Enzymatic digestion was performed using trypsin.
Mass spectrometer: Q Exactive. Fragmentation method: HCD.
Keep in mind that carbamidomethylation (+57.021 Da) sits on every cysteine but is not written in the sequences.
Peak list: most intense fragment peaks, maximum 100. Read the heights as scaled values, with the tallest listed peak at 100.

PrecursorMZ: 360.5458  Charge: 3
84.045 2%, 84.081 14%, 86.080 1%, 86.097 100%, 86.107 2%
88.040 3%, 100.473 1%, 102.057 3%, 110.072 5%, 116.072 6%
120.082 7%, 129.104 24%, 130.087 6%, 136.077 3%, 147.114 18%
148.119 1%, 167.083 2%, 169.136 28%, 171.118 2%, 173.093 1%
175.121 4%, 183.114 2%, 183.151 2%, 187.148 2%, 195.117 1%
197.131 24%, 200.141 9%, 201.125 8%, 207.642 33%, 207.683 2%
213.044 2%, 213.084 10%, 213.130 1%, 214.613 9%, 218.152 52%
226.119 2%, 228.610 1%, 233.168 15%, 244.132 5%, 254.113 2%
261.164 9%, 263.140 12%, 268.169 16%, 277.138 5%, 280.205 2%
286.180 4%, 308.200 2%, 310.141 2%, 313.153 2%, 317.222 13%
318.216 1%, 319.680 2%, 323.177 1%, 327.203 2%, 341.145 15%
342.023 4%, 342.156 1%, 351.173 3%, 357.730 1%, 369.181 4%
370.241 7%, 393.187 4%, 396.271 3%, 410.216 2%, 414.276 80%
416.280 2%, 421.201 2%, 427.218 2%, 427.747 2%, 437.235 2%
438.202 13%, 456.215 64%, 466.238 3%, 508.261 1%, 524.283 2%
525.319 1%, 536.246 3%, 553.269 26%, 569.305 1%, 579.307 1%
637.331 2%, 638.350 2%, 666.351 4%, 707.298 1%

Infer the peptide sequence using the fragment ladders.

The neutral mass of the precursor (m/z 360.5458, 3+) is 1078.616 Da.

y ladder, read from the C-terminal end, beginning with water plus a proton (19.018):
y1 147.114: +128.096 = K
y2 218.152: +71.038 = A
y3 317.222: +99.070 = V
y4 414.276: +97.054 = P
End of the y ladder to MH+: 665.35 = residues left unassigned

b series, reading in from the N-terminus, initial value a proton (1.007):
b2 244.132: +243.125 = possibly D + K, or R + S (order not shown)
b4 456.215: +212.083 = possibly D + P (order not shown)
b5 553.269: +97.054 = P
b6 666.351: +113.082 = L/I

Partial sequence: [243.125][212.083]PLPVAK. Each L may be isoleucine.

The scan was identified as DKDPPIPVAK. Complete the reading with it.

DK weighs 243.122, for the gap of 243.125.
DP weighs 212.080, for the gap of 212.083.
Peptide mass: 1078.602 Da (calculated).

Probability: 98%
Fragment annotation: immonium K-NH3 (84.08); immonium L/I (86.10); a1 (88.04); y1-H2O (129.10); y1-NH3 (130.09); y1 (147.11); y1 iso1 (148.12); internal PV-CO (169.14); internal PV (197.13); y2-H2O (200.14); y2-NH3 (201.13); y4^2 (207.64); y2 (218.15); b2-H2O (226.12); b4^2 (228.61); b2 (244.13); internal PVA (268.17); b5^2 (277.14); internal PPI (308.20); internal DPP (310.14); y3 (317.22); y4 (414.28); b4-H2O (438.20); b4 (456.22); b5-NH3 (536.25); b5 (553.27); b6 (666.35)